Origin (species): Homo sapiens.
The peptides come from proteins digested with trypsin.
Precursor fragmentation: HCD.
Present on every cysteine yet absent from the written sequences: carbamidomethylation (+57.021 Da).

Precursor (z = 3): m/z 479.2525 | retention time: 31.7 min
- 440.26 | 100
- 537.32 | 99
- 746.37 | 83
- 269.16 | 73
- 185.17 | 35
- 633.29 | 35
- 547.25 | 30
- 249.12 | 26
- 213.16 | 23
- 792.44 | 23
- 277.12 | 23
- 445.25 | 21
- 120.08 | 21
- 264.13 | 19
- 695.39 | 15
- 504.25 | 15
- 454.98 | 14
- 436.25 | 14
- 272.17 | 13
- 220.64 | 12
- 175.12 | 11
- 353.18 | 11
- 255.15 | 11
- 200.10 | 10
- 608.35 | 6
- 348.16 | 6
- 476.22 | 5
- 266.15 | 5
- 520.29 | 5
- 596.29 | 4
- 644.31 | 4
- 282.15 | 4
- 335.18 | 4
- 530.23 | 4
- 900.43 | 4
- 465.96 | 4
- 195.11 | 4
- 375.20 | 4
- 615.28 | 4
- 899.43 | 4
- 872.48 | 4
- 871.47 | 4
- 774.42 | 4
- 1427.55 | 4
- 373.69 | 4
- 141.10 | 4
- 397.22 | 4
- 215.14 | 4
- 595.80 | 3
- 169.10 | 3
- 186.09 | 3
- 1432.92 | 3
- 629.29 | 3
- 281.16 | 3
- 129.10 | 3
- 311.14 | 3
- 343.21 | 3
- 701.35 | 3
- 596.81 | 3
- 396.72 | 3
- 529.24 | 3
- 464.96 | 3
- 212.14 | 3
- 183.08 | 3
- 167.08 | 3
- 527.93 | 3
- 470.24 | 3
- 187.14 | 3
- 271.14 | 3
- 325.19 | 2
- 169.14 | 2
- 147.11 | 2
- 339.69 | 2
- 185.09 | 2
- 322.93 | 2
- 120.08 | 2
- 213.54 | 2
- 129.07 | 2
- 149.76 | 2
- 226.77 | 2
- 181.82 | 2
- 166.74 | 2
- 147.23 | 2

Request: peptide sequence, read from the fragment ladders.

The precursor ion (m/z 479.2525, charge 3+) has a neutral mass of 1434.736 Da.

y series, reading in from the C-terminus, initial value water plus a proton (19.018):
y1 175.12: +156.10 = R
y2 272.17: +97.05 = P
y3 343.21: +71.04 = A
y4 440.26: +97.05 = P
y5 537.32: +97.06 = P
y6 608.35: +71.03 = A
y7 695.39: +87.04 = S
y8 792.44: +97.05 = P
Delta (MH+ - last y): 643.30 = an open gap

b ions, from the N-terminus, starting at a proton (1.007):
b2 277.12: +276.11 = possibly E + F (order not shown)
b3 348.16: +71.04 = A
b4 476.22: +128.06 = Q
b5 547.25: +71.03 = A
b6 644.31: +97.06 = P
b 899.43: +255.12 = an open gap

These singly charged ions give only part of the sequence: (276.11 Da)AQAPPSAPPAPR.

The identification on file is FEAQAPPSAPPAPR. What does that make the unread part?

276.11 Da is FE, whose residues add up to 276.111.
The whole peptide comes to 1434.726 Da, against 1434.736 measured.

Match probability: 99%
Fragment matches: 120.08 imm F; 141.10 int. AP-CO; 167.08 int. PS-H2O; 169.10 int. AP; 175.12 y1; 185.09 int. PS; 195.11 int. PP; 200.10 int. AQ; 220.64 y4(2+); 249.12 a2; 255.15 y2-NH3; 264.13 int. PPS-H2O; 266.15 int. APP; 269.16 y5(2+); 271.14 int. AQA; 272.17 y2; 277.12 b2; 282.15 int. PPS; 343.21 y3; 348.16 b3; 353.18 int. APPS; 396.72 y8(2+); 436.25 y9-H2O(2+); 440.26 y4; 445.25 y9(2+); 476.22 b4; 520.29 y5-NH3; 529.24 b5-H2O; 530.23 b5-NH3; 537.32 y5; 547.25 b5; 608.35 y6; 644.31 b6; 695.39 y7; 774.42 y8-H2O; 792.44 y8; 872.48 y9-NH3; 899.43 b9; 900.43 b9 13C